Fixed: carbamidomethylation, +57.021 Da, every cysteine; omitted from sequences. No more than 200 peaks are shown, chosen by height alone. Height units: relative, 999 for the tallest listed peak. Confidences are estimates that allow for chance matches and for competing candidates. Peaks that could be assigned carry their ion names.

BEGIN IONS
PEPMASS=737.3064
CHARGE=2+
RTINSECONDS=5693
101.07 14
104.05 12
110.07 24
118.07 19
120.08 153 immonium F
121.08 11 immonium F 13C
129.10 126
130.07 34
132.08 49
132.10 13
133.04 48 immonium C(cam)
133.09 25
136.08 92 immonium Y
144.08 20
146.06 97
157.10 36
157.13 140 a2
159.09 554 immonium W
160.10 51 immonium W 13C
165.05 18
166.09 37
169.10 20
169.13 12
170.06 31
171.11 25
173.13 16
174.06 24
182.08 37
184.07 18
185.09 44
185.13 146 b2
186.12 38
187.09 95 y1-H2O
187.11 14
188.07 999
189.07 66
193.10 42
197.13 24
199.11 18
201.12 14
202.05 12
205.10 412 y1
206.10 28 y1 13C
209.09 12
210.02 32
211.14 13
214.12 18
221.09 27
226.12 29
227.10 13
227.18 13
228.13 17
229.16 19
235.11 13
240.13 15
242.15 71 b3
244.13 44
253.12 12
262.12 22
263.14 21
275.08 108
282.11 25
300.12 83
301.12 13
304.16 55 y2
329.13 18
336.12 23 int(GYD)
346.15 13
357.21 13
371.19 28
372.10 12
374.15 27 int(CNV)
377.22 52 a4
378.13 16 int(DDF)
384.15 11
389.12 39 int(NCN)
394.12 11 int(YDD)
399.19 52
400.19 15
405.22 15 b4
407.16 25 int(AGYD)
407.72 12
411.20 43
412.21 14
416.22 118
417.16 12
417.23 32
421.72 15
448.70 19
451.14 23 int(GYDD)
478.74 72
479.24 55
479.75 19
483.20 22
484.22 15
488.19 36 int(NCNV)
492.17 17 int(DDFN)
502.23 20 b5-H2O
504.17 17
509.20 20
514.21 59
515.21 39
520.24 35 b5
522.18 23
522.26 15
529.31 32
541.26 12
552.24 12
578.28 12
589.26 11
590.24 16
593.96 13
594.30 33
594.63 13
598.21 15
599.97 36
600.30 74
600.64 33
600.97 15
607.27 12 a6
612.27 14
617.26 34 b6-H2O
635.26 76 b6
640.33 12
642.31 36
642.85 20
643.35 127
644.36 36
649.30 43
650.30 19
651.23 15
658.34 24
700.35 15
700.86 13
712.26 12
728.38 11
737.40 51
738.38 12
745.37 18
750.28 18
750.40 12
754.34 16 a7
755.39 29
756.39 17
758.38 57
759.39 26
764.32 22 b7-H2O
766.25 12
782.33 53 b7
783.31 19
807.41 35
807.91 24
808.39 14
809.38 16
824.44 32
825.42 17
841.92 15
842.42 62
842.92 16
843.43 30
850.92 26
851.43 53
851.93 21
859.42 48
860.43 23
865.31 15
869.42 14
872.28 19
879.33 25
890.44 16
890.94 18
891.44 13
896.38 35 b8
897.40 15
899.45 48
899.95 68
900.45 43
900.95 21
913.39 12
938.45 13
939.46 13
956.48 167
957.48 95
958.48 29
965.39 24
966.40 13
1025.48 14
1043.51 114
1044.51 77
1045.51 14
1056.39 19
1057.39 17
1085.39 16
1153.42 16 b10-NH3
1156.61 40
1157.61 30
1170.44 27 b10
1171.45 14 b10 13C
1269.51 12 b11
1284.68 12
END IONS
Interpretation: LAGYDDFNCNVW (0.99)
PTMs: only the fixed ones
Formula: C66H88N16O21S
Theoretical neutral mass: 1472.6031 Da
Precursor mass error: -3.3 ppm
Neutral mass: 1472.598 Da

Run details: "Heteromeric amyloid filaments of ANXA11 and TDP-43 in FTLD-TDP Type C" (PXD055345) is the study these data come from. The specimen is from Homo sapiens. The sample: material: prefrontal cortex, sarkosyl-insoluble filament extract; clinical group: FTLD-TDP type C; extract: sarkosyl-insoluble, chymotrypsin digest; fraction: 1. Proteins were cut into peptides with chymotrypsin. Fragmentation by HCD; spectra measured on Q Exactive Plus.